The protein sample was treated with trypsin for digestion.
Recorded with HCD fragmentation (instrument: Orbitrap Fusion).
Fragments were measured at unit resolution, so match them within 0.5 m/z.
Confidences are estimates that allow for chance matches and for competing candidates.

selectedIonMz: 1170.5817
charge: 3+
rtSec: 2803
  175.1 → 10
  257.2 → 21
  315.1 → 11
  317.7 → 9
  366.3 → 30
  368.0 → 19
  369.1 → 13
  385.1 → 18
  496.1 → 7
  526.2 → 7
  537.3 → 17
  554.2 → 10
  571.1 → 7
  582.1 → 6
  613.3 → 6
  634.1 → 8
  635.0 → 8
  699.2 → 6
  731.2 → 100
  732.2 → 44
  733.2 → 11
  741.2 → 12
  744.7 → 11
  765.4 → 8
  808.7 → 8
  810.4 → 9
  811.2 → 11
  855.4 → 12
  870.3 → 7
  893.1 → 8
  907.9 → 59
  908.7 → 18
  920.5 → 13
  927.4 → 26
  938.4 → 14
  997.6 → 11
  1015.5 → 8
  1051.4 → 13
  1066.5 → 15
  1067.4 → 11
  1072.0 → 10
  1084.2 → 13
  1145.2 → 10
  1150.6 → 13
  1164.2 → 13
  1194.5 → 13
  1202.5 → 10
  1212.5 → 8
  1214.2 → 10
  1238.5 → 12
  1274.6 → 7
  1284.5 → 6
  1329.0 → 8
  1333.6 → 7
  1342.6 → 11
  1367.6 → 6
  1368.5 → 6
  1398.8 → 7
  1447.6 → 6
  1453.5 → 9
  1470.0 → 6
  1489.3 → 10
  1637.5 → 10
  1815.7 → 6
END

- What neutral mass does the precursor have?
  Result 3508.723 Da; calc: (m/z − 1.00728) × 3.

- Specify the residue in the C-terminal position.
  Arginine (R)

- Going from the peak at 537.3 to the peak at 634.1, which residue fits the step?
  The difference is 96.8, which corresponds to proline (P), residue mass 97.1.

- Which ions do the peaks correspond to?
  - y6, 731.2
- y17²⁺, 907.9
- y6 M+1, 732.2
- y6²⁺, 366.3
- y8, 927.4
- b2, 257.2
- b3-NH3, 368.0
- b3, 385.1
- y4, 537.3
- b8-NH3, 1066.5
- b7-NH3 or b16-H2O²⁺, 938.4
- y22²⁺, 1150.6
- b9-NH3, 1194.5
- b8-NH3 M+1, 1067.4
- y14²⁺, 744.7
- y25²⁺, 1342.6
- y23²⁺, 1214.2
- y20²⁺, 1072.0
- b4-NH3, 554.2
- y11, 1202.5
- y1, 175.1
- b6-NH3, 810.4
- y5²⁺, 317.7
- y5, 634.1
- y15²⁺, 808.7
- y19²⁺, 1015.5
- b4, 571.1
- b5, 699.2
- b11, 1367.6
- b11 M+1, 1368.5

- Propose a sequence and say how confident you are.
  QQQWQQQQQGVLSQPTQSQASTSPVPPPQHR, 99%

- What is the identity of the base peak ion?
  m/z 731.2 represents y6, namely the last 6 residues (PPPQHR), charge 1+.